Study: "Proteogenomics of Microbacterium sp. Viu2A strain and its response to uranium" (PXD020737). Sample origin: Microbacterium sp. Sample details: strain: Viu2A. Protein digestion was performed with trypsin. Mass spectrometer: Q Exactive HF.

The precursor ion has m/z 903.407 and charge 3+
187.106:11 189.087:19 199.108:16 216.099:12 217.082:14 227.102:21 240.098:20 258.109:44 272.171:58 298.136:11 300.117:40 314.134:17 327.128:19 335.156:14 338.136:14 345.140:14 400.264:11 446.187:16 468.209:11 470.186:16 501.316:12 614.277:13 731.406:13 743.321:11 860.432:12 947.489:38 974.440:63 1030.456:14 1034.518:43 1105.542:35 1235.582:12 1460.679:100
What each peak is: 272.17 y2 +PR | 400.26 y3 +K | 501.32 y4 +T | 731.41 y6 +ET | 860.43 y7 +E | 947.49 y8 +S | 1034.52 y9 +S | 1105.54 y10 +A | 1460.68 y13 +PEE | 974.44 y18++ | 189.09 b2 +TS | 446.19 b4 +EQ | 1030.46 y19-NH3++ | 300.12 b3-H2O | 614.28 b6-H2O | 743.32 b7-H2O | 187.11 internal-SV | 199.11 internal-EP-CO | 216.10 internal-QS | 217.08 internal-SE | 227.10 internal-EP | 240.10 internal-EQ-H2O | 258.11 internal-EQ | 314.13 internal-PES | 327.13 internal-SEQ-H2O | 345.14 internal-SEQ
Candidates:
  TSEQSVEPESSSPEEASSEETTKPR (prob. 99%)
Molecular formula: C108H174N30O51; Calculated monoisotopic mass: 2707.1944 Da; Cleavages seen: 12 of 24; Neutral mass: 2707.199 Da; Order taken from the database: T1-S2, E3-Q4, S5-E7, P8-S12, P13-E15, E20-T21, P24-R25